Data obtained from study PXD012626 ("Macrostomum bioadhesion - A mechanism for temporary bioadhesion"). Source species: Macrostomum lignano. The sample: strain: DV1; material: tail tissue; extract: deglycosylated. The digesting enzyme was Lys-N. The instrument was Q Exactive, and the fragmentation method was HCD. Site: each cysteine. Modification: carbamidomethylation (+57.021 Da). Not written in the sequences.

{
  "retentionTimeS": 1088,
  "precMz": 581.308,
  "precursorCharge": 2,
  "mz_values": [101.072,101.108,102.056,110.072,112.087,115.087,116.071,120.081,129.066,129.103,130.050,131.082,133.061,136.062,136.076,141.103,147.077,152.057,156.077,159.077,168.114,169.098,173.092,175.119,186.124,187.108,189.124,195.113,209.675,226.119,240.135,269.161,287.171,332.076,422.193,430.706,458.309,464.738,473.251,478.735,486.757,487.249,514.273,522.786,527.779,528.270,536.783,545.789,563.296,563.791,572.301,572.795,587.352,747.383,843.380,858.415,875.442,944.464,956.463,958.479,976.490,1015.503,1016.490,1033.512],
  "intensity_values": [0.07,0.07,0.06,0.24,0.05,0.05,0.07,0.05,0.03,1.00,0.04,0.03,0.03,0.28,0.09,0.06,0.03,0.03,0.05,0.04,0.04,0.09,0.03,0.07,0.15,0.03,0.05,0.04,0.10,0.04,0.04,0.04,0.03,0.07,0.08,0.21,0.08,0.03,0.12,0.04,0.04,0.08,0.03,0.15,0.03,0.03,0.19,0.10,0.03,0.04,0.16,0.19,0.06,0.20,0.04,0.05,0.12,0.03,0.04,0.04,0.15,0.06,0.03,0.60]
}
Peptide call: KGTQCERIVA (prob. 99%)
Theoretical neutral mass: 1160.5972 Da | Matched intensity: 51% | Cleavages seen: 9 of 9 | Observed mass: 1160.601 Da
Ions assigned: imm Q (101.072) | a1 (101.108) | imm E (102.056) | imm R-NH3 (112.087) | internal GT-CO (131.082) | internal GT (159.077) | b2-H2O (168.114) | b2-NH3 (169.098) | b2 (186.124) | y2 (189.124) | b3-H2O (269.161) | b3 (287.171) | b7-NH3 2+ (422.193) | b7 2+ (430.706) | y4 (458.309) | b8-NH3 2+ (478.735) | b8 2+ (487.249) | b9-H2O 2+ (527.779) | b9-NH3 2+ (528.270) | b9 2+ (536.783) | precursor-H2O 2+ (572.301) | precursor-NH3 2+ (572.795) | y5 (587.352) | y6 (747.383) | b7-NH3 (843.380) | y7-NH3 (858.415) | y7 (875.442) | b8-NH3 (956.463) | y8-H2O (958.479) | y8 (976.490) | y9-H2O (1015.503) | y9-NH3 (1016.490) | y9 (1033.512)